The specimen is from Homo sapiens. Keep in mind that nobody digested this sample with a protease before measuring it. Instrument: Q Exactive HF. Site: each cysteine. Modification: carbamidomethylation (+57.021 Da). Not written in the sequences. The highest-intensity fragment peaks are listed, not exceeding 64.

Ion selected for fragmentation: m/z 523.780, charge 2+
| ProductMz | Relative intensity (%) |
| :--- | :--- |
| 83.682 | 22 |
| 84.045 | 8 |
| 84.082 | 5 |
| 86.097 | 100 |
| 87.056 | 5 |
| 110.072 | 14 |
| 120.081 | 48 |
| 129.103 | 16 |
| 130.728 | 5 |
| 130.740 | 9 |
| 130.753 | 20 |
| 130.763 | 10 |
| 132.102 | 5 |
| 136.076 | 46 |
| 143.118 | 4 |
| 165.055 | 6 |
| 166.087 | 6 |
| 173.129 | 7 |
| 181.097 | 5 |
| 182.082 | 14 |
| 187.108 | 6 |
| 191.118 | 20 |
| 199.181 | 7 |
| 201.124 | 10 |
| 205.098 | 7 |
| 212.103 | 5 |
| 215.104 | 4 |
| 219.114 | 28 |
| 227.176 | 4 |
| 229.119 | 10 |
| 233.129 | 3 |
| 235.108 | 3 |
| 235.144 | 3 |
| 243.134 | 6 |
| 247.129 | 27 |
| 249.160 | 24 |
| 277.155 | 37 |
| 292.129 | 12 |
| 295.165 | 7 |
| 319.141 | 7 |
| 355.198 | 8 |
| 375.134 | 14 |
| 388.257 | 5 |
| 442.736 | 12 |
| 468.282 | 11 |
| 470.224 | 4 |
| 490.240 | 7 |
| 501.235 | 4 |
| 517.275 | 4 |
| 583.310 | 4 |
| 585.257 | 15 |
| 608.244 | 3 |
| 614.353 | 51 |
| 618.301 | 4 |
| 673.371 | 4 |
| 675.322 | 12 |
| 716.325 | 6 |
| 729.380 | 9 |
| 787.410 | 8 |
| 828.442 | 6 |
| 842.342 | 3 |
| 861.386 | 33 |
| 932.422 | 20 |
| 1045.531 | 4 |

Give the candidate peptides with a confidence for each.
FAVDPEKIQ (prob. 0.99)

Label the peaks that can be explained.
84.045	imm(E-H2O)
84.082	imm(K-NH3)
86.097	imm(L/I)
120.081	imm(F)
191.118	a2
219.114	b2
243.134	y2-NH3
355.198	internal PEK
388.257	y3
468.282	internal PEKI
470.224	internal DPEK
614.353	y5
729.380	y6
828.442	y7